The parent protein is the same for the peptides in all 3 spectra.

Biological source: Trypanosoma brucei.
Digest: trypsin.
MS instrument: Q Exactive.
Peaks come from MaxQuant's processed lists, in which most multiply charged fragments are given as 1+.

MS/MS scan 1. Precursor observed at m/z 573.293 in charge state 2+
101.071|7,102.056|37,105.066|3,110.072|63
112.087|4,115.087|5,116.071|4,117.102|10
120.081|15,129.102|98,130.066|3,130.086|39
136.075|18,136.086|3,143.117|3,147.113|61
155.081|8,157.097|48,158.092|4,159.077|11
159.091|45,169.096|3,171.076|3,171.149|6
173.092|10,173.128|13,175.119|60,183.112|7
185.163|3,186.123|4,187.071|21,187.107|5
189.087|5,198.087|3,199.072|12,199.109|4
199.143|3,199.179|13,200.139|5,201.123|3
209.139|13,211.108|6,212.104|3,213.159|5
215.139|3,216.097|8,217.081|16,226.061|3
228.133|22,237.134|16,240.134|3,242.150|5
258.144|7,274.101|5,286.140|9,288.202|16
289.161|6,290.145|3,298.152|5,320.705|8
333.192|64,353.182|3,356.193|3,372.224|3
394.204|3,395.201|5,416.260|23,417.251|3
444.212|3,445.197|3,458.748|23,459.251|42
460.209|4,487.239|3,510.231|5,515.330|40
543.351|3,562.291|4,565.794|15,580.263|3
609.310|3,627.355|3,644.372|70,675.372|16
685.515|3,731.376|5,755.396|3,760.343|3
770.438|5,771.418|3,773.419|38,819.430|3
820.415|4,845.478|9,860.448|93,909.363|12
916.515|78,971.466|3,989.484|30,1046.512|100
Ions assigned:
175.119  y1
288.202  y2
416.260  y3
515.330  y4
644.372  y5
773.419  y6
860.448  y7
989.484  y8
1046.512  y9
157.097  b2
286.140  b3
971.466  b9
158.092  y1-NH3
129.102  a2
258.144  a3
159.077  int(GE-CO)
187.071  int(GE)
189.087  int(ES-CO)
199.072  int(ES-H2O)
200.139  int(VQ-CO)
217.081  int(ES)
228.133  int(VQ)
242.150  int(QL)
274.101  int(GES)
101.071  imm Q
102.056  imm E
112.087  imm R-NH3
Peptide: VGESEEVQLR, near certain, 99%

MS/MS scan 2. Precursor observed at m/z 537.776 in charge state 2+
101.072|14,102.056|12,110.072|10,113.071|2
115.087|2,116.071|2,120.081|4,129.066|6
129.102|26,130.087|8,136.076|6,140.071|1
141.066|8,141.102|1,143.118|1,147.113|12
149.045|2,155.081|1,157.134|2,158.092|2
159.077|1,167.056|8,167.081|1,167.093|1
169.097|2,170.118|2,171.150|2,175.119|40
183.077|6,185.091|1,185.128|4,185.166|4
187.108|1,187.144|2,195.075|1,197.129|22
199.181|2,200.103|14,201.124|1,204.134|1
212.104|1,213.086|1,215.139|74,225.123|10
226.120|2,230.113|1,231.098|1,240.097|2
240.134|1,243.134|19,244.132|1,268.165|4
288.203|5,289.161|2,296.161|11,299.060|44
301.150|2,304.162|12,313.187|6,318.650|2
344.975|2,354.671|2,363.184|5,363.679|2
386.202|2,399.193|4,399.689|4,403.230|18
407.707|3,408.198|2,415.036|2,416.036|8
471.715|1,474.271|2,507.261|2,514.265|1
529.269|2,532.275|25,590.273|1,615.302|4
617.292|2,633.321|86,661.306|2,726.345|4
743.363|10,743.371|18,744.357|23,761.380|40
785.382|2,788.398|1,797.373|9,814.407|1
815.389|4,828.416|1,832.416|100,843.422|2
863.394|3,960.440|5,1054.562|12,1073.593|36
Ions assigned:
175.119  y1
304.162  y2
403.230  y3
532.275  y4
633.321  y5
761.380  y6
832.416  y7
243.134  b2
158.092  y1-NH3
386.202  y3-NH3
514.265  y4-H2O
743.371  y6-H2O
744.357  y6-NH3
814.407  y7-H2O
815.389  y7-NH3
407.707  y7-H2O 2+
408.198  y7-NH3 2+
225.123  b2-H2O
296.161  b3-H2O
102.056  a1
215.139  a2
157.134  int(LA-CO)
185.128  int(LA)
200.103  int(AQ)
212.104  int(QT-H2O)
213.086  int(TE-H2O)
230.113  int(QT)
231.098  int(TE)
301.150  int(AQT)
313.187  int(LAQ)
101.072  imm Q
Peptide: ELAQTEVER, near certain, 99%

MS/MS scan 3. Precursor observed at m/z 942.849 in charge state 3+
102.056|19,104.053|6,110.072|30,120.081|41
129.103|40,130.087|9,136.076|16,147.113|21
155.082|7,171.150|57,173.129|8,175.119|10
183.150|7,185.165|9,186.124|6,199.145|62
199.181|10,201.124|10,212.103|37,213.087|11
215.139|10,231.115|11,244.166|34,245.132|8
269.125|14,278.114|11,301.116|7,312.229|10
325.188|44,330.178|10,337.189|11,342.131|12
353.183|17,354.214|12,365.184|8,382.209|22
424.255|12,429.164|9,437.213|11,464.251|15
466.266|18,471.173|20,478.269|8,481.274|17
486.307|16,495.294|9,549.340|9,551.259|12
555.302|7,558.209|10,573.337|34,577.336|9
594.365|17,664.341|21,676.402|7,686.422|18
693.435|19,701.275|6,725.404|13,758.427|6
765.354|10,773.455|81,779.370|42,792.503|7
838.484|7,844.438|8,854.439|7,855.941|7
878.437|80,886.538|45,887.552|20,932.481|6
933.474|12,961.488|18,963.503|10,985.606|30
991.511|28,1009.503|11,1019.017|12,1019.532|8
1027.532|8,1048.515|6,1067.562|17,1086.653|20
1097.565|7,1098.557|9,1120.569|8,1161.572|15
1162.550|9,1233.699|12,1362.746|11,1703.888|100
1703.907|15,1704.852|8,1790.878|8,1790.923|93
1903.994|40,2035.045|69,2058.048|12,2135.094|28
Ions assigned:
147.113  y1
244.166  y2
486.307  y5
573.337  y6
686.422  y7
773.455  y8
886.538  y9
985.606  y10
1086.653  y11
1703.888  y16
1790.923  y17
1903.994  y18
2035.045  y19
1067.562  y20 2+
199.145  b2
312.229  b3
693.435  b7
792.503  b8
129.103  y1-H2O
130.087  y1-NH3
676.402  b7-NH3
171.150  a2
155.082  int(GP)
173.129  int(LS-CO)
186.124  int(GK)
201.124  int(LS)
212.103  int(PN)
213.087  int(PD)
231.115  int(VM)
245.132  int(ML)
269.125  int(GPN)
325.188  int(PNL)
330.178  int(SGGK)
342.131  int(PDE)
382.209  int(LGPN)
424.255  int(PNLV)
429.164  int(SPDE)
471.173  int(PDEE)
555.302  int(PNLVM)
102.056  imm E
104.053  imm M
120.081  imm F
Peptide: VVLGPNLVMLSPDEEFTVLSLSGGKPK, near certain, 99%

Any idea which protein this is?
Major vault protein (Tb927.5.4460, Q57Z03).

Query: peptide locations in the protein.
VGESEEVQLR (72-81), VVLGPNLVMLSPDEEFTVLSLSGGKPK (473-499), ELAQTEVER (766-774).

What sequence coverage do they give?
The sequence coverage is 46 of 838 residues, equal to 5%.